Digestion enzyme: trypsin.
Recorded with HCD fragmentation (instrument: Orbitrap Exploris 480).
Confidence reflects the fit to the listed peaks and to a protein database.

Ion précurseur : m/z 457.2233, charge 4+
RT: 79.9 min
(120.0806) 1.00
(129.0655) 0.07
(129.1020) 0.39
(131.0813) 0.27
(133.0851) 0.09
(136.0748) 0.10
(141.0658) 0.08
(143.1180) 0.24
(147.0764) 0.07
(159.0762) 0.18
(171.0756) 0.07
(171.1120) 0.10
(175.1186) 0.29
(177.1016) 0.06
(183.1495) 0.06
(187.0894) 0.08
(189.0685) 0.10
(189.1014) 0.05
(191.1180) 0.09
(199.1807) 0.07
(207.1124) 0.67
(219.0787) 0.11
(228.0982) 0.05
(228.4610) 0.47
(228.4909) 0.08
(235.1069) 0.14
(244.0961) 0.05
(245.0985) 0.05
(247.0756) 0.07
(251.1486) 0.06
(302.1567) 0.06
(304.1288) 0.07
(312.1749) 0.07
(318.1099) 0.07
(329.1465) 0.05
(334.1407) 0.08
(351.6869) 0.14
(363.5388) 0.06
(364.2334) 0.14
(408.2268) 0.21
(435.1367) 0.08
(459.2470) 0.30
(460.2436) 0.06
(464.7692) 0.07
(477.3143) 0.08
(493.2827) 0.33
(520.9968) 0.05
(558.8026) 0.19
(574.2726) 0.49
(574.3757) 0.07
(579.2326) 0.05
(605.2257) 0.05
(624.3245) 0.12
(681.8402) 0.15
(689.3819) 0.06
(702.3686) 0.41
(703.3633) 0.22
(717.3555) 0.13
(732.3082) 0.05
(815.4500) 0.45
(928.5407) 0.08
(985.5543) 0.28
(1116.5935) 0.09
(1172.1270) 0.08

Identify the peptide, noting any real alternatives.
  ASSFADMMGILKDFHR	near certain, 99%

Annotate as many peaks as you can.
  120.0806 Imm-F
  207.1124 int. SF-CO
  574.2726 y4
  815.4500 y6
  702.3686 y5
  493.2827 y8 2+
  459.2470 y3
  175.1186 y1
  985.5543 y8
  131.0813 a2
  143.1180 int. GI-CO
  408.2268 y6 2+
  558.8026 y9 2+
  159.0762 b2
  681.8402 y11 2+
  351.6869 y5 2+
  235.1069 int. SF
  717.3555 y12 2+
  624.3245 y10 2+
  219.0787 int. DM-CO
  189.0685 int. MG
  171.1120 int. GI
  1116.5935 y9
  141.0658 b2-H2O
  435.1367 int. DMMG
  334.1407 int. FAD
  928.5407 y7
  464.7692 y7 2+
  318.1099 int. ADM
  312.1749 y2
  247.0756 int. DM
  579.2326 b6
  228.0982 b3-H2O

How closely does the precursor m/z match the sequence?
Computed m/z 457.2236, giving -0.6 ppm error.

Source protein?
Mitochondrial fission regulator 1-like (MTFR1L, Q9H019), residues 236 to 251.

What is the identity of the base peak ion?
The m/z 120.0806 peak is Imm-F, meaning the immonium ion of phenylalanine.

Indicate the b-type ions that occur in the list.
b2 and b6.